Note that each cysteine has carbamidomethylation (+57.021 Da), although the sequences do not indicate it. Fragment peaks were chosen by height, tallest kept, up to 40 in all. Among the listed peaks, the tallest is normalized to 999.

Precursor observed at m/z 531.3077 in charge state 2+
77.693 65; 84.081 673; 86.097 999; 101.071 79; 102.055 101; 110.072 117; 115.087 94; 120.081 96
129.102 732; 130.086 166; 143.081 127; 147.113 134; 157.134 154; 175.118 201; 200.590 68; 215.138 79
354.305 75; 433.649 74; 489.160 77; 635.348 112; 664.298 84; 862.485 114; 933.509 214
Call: KANLAEFIR, probability 0.99
Monoisotopic mass: 1060.6029 Da; Intensity explained: 54%; Backbone bonds with an ion: 4 of 8; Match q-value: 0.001; From protein: Lipid kinase (BATR1942_00895, A0ABM5LTP7); Organism: Bacillus atrophaeus; Neutral mass: 1060.601 Da; Residues whose order the peaks leave open: N3-L4, A5-I8
Identified fragments: y1+ at 175.118; y5+ at 635.348; y7+ at 862.485; y8+ at 933.509; immonium K-NH3 at 84.081; immonium L/I at 86.097; immonium E at 102.055; immonium F at 120.081

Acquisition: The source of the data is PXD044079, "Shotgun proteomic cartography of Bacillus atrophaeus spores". Organism(s): Bacillus atrophaeus ATCC 9372. The sample: strain: ATCC 9372; material: spores; extract: SDS-PAGE single band, trypsin digest. Peptides were produced with trypsin as the protease. Mass spectrometer used: Q Exactive HF.